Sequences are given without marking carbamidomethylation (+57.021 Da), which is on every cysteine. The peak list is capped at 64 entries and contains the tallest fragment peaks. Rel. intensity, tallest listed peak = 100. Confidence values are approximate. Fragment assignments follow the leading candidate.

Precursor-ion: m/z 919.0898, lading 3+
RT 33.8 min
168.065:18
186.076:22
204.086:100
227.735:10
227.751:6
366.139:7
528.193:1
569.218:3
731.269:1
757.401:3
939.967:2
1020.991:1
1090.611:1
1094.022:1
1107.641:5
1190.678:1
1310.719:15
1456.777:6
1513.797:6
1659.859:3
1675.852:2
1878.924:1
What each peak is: -
Peptide: unknown

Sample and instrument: Enzymatic digestion was performed using trypsin. Precursors were fragmented using HCD.